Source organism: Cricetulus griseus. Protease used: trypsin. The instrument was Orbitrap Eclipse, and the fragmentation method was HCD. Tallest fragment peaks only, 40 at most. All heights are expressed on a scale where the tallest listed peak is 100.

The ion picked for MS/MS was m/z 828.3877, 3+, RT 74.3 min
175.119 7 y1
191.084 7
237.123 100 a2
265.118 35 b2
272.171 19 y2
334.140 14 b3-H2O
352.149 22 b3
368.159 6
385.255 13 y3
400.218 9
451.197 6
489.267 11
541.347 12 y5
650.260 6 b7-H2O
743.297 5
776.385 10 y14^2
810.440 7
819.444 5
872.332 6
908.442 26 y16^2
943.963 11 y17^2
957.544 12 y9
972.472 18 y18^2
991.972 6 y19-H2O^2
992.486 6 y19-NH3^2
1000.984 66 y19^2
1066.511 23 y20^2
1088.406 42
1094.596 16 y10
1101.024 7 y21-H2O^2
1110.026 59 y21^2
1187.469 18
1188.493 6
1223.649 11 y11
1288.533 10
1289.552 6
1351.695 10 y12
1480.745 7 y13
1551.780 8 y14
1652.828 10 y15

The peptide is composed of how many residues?
Its length is 23 residues.

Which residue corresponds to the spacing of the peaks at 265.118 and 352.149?
The gap equals 87.031 and corresponds to serine (S), which has a residue mass of 87.032.

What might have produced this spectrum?
TYSMGGAYTAEQEHESSIGVIPR
P(correct): 99%